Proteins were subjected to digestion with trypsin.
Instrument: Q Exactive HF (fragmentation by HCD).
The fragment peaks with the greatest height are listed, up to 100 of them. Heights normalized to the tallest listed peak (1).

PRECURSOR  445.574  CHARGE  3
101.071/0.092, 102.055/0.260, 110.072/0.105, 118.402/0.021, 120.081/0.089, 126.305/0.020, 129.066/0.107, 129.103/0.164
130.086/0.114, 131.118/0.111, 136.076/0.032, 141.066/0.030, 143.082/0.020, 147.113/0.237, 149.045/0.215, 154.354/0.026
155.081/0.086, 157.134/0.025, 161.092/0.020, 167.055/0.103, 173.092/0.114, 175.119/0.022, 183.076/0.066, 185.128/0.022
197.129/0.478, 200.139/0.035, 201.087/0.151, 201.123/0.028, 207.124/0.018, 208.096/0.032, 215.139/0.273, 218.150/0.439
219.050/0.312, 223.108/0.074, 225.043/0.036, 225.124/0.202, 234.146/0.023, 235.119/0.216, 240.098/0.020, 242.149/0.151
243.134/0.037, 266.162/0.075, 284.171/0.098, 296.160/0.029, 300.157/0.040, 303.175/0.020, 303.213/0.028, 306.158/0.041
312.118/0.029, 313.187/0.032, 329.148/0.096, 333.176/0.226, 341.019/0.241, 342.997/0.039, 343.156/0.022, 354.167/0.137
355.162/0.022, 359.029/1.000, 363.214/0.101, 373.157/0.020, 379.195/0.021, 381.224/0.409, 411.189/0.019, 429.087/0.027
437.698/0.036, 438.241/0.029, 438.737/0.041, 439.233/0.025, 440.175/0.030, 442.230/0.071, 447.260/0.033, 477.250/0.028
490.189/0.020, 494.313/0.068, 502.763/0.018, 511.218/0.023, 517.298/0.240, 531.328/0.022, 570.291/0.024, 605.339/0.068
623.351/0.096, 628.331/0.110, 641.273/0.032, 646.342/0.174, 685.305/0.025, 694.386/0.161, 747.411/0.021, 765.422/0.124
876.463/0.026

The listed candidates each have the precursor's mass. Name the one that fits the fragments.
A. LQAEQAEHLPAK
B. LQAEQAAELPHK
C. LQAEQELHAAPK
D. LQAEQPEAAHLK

Candidate B: LQAEQAAELPHK. Matched b and y ions by option: 8 for A, 11 for B, 6 for C and 6 for D.

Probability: 0.99
Matched peaks:
381.224	y3
102.055	imm E
147.113	y1
225.124	b2-NH3
129.103	y1-H2O
694.386	y6
242.149	b2
765.422	y7
130.086	y1-NH3
110.072	imm H
363.214	y3-H2O
284.171	y2
329.148	QAE internal
623.351	y5
101.071	imm Q
266.162	y2-H2O
442.230	b4
494.313	y4
605.339	y5-H2O
438.737	y8-NH3(2+)
313.187	b3
296.160	b3-NH3
438.241	y8-H2O(2+)
876.463	y8-NH3
570.291	b5
747.411	y7-H2O
303.175	y5-H2O(2+)
502.763	y9-H2O(2+)